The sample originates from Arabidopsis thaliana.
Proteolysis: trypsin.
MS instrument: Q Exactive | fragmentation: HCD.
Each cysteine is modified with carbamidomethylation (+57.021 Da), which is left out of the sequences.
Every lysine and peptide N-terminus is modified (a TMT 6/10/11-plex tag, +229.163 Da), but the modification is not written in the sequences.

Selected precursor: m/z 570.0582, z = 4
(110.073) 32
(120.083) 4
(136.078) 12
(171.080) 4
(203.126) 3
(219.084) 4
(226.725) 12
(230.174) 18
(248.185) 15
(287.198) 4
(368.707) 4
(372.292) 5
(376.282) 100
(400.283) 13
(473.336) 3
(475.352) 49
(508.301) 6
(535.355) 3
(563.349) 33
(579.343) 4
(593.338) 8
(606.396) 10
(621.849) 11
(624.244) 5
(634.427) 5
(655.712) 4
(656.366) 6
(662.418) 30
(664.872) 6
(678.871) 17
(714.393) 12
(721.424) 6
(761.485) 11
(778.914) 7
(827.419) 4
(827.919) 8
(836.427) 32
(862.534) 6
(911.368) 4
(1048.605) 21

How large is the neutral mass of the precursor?
By the relation M = (m/z − 1.00728) × 4, M is 2276.204 Da.

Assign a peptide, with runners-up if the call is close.
1. GIYVVTADHGNAEDMVK - 99%

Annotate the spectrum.
376.282: y1, 475.352: y2, 563.349: b3, 836.427: b14 2+, 110.073: Imm-H, 662.418: b4, 1048.605: b8, 230.174: cleaved tag, 678.871: b11 2+, 400.283: b2, 136.078: Imm-Y, 714.393: b12 2+, 621.849: b10 2+, 761.485: b5, 606.396: y3, 827.919: b14-NH3 2+, 593.338: b9 2+, 778.914: b13 2+, 721.424: y4, 862.534: b6, 634.427: a4, 372.292: a2, 287.198: b1, 827.419: b14-H2O 2+, 535.355: a3

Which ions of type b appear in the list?
b1, b2, b3, b4, b5, b6, b8, b9, b10, b11, b12, b13 and b14.

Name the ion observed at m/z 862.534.
It is b6 at m/z 862.534: the first 6 residues (GIYVVT), charge 1+.

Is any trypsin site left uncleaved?
Missed sites: 0.